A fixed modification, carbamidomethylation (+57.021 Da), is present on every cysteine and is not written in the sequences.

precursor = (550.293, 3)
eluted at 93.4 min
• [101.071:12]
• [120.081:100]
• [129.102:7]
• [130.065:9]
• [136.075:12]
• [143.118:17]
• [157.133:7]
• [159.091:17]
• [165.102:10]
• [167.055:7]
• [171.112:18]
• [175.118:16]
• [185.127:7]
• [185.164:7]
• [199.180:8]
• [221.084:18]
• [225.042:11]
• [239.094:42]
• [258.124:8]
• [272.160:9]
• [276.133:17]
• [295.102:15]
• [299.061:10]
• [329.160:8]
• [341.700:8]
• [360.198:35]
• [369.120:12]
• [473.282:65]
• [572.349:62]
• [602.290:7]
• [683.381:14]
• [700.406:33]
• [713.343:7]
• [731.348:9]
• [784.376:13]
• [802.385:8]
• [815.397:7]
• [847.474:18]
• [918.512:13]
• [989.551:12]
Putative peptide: VATMAWAAFQVLANR
ID confidence: confident
Modifications: none | From protein: Probable E3 ubiquitin-protein ligase HECTD4 (HECTD4, Q9Y4D8) | Protein positions: 1319-1333 | Protein's organism: Homo sapiens | Measured neutral mass: 1647.857 Da
Assignments:
• [101.071:12] <immonium Q>
• [120.081:100] <immonium F>
• [129.102:7] <unassigned>
• [130.065:9] <unassigned>
• [136.075:12] <unassigned>
• [143.118:17] <a2>
• [157.133:7] <LA-CO internal>
• [159.091:17] <immonium W>
• [165.102:10] <unassigned>
• [167.055:7] <unassigned>
• [171.112:18] <b2>
• [175.118:16] <y1>
• [185.127:7] <LA internal>
• [185.164:7] <unassigned>
• [199.180:8] <unassigned>
• [221.084:18] <unassigned>
• [225.042:11] <unassigned>
• [239.094:42] <unassigned>
• [258.124:8] <AW internal>
• [272.160:9] <b3>
• [276.133:17] <FQ internal>
• [295.102:15] <unassigned>
• [299.061:10] <unassigned>
• [329.160:8] <AWA internal>
• [341.700:8] <unassigned>
• [360.198:35] <y3>
• [369.120:12] <unassigned>
• [473.282:65] <y4>
• [572.349:62] <y5>
• [602.290:7] <unassigned>
• [683.381:14] <y6-NH3>
• [700.406:33] <y6>
• [713.343:7] <b7-H2O>
• [731.348:9] <b7>
• [784.376:13] <b8-H2O>
• [802.385:8] <b8>
• [815.397:7] <unassigned>
• [847.474:18] <y7>
• [918.512:13] <y8>
• [989.551:12] <y9>

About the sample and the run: Sample source (organism): Homo sapiens. Proteolysis was carried out with trypsin. Dissociation method: HCD.